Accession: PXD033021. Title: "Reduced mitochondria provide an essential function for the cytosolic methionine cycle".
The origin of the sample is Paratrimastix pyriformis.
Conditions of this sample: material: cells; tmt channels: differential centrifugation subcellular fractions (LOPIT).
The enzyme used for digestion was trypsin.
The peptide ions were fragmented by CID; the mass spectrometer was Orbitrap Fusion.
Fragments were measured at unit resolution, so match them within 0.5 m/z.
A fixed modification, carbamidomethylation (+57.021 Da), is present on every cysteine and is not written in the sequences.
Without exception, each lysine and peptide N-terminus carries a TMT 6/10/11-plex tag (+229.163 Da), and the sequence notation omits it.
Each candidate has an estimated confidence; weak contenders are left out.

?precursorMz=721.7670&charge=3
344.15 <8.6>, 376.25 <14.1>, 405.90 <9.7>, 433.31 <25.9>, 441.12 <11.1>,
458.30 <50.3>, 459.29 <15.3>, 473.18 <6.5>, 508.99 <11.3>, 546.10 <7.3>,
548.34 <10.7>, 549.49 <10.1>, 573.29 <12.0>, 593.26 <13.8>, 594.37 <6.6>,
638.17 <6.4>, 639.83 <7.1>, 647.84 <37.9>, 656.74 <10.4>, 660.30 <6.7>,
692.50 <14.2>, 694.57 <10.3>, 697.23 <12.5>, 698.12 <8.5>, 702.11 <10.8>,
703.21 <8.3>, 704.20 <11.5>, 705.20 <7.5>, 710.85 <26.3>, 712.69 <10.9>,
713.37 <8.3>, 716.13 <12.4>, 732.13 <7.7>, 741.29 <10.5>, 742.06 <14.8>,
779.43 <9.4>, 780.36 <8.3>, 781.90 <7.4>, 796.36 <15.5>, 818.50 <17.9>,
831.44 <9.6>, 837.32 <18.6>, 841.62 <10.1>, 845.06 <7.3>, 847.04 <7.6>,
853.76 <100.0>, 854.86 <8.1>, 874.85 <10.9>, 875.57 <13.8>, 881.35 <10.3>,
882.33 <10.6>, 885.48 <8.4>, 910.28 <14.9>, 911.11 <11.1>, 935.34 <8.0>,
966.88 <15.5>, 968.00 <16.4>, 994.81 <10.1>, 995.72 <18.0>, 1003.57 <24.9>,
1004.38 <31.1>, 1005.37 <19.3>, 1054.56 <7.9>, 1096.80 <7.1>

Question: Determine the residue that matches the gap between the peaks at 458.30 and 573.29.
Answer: The match is aspartate (D): gap 114.99, residue mass 115.03.

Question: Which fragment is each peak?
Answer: y4 at 458.30; y5 at 573.29; y17(2+) at 874.85; b1 at 344.15; b6 at 697.23; b8 at 881.35; b15(2+) at 853.76; b17(2+) at 966.88; y4 iso1 at 459.29

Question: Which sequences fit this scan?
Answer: NAGPAGLAIVIVREDLLGR
Posterior probability: 0.99

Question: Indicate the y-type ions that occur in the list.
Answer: y4, y5 and y17.